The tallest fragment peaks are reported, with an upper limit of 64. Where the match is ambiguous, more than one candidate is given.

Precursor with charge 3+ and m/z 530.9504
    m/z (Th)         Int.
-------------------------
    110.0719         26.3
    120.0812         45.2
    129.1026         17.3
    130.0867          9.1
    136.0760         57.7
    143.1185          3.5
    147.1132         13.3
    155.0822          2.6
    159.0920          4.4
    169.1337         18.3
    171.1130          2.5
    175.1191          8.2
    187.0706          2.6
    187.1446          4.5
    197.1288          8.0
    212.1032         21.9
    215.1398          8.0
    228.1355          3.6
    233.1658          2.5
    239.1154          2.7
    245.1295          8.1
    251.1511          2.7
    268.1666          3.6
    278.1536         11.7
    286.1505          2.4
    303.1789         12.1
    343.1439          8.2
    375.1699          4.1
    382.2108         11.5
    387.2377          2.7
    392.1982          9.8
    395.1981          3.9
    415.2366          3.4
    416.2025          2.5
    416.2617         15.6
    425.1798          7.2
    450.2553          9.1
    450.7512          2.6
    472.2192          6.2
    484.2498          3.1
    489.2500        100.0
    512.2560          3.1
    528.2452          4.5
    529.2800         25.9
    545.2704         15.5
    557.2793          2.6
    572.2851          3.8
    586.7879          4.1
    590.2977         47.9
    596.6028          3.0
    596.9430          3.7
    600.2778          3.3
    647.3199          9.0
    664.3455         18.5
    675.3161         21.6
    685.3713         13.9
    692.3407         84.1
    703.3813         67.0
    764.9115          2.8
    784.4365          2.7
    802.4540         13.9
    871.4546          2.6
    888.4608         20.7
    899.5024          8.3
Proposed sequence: FPGINYPVLTPNMK
Confidence in the match: 0.99
Monoisotopic mass: 1589.8276 Da
Intensity explained: 85%
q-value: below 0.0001
Source protein: Hydroxymethylglutaryl-CoA lyase, mitochondrial (Hmgcl, P38060)
Position in protein: 98-111
Neutral mass: 1589.829 Da
Residues the ladder does not order: F1-P2, G3-I4
What each peak is: 120.08 immonium F, 129.10 y1-H2O+, 130.09 y1-NH3+, 136.08 immonium Y, 143.12 int(GI-CO), 147.11 y1+, 155.08 int(PG), 169.13 int(PV-CO), 171.11 int(GI), 187.14 int(LT-CO), 197.13 int(PV), 212.10 int(PN), 215.14 int(LT), 228.14 int(IN), 245.13 b2+, 268.17 int(PGI), 278.15 y2+, 343.14 int(PNM), 375.17 y3-NH3+, 382.21 int(PGIN), 387.24 a4+, 392.20 y3+, 415.24 b4+, 450.26 y8++, 472.22 y4-NH3+, 489.25 y4+, 512.26 b5-NH3+, 529.28 b5+, 545.27 int(PGINY), 572.29 y5-H2O+, 590.30 y5+, 664.35 a6+, 675.32 b6-NH3+, 685.37 y6-H2O+, 692.34 b6+, 703.38 y6+, 784.44 y7-H2O+, 802.45 y7+, 888.46 b8+, 899.50 y8+

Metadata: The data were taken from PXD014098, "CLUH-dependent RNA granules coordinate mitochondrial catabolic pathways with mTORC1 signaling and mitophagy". Organism: Mus musculus. Recorded for this sample: material: primary hepatocytes; genotype: liver-specific Cluh knockout. Digestion was done with trypsin. Instrument and fragmentation method: Q Exactive, HCD.